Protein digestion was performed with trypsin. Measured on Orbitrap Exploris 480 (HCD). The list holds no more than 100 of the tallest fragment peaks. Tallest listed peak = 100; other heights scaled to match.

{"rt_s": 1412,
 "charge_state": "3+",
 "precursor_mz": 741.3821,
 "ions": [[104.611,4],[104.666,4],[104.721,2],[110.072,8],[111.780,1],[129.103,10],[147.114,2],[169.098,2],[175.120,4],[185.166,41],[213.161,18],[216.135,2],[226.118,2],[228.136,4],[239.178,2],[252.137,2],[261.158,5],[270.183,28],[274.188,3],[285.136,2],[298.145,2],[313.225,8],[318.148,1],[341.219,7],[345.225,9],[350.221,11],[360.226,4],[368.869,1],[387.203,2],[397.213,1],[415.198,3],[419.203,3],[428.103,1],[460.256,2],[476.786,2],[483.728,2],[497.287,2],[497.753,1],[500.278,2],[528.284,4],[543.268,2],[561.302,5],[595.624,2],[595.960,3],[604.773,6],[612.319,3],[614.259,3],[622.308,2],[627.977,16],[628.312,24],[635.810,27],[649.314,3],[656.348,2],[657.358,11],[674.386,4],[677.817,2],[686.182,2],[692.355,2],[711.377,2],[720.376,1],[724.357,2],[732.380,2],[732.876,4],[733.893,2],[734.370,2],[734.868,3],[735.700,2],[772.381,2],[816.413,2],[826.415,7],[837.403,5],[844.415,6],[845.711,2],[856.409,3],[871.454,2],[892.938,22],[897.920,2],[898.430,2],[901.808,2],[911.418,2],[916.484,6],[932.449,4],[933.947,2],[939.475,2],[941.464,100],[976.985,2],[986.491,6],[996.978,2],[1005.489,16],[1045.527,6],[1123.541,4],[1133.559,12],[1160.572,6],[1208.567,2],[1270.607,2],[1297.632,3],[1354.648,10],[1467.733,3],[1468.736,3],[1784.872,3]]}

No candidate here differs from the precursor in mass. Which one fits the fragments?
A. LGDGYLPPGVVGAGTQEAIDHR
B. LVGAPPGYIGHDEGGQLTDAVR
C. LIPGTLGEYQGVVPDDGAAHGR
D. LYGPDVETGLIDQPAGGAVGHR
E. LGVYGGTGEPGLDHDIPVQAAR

B, namely LVGAPPGYIGHDEGGQLTDAVR. Match counts for b and y ions: 1 for A, 24 for B, 1 for C, 3 for D and 3 for E.

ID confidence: 0.99
Peak identities: 941.464 -> y18++, 185.166 -> a2+, 270.183 -> b3+, 892.938 -> y17++, 213.161 -> b2+, 1005.489 -> y20++, 657.358 -> y6-NH3+, 1354.648 -> y13+, 345.225 -> y3+, 313.225 -> a4+, 110.072 -> H immonium, 341.219 -> b4+, 916.484 -> y9+, 844.415 -> y16++, 1045.527 -> y10+, 1160.572 -> y11+, 561.302 -> y5+, 674.386 -> y6+, 175.120 -> y1+, 228.136 -> internal-VGA, 528.284 -> internal-PPGYI, 932.449 -> y18-H2O++, 415.198 -> internal-PPGY, 1297.632 -> y12+, 1468.736 -> y14+ isotope, 1467.733 -> y14+, 1784.872 -> y17+, 734.868 -> y14++ isotope, 649.314 -> y12++, 274.188 -> y2+, 734.370 -> y14++, 735.700 -> p-NH3+++, 226.118 -> internal-GAP, 976.985 -> y19++, 939.475 -> b19++, 996.978 -> y20-NH3++, 169.098 -> internal-AP, 252.137 -> internal-PPG, 677.817 -> y13++, 460.256 -> y4+, 318.148 -> internal-PGY
Probable second peptide in the scan: VIHFDVDPAEVNK (2+), giving 147.114 -> y1+, 261.158 -> y2+, 350.221 -> b3+, 360.226 -> y3+, 497.287 -> b4+, 612.319 -> b5+, 826.415 -> b7+, 871.454 -> y8+, 986.491 -> y9+, 1133.559 -> y10+, 1270.607 -> y11+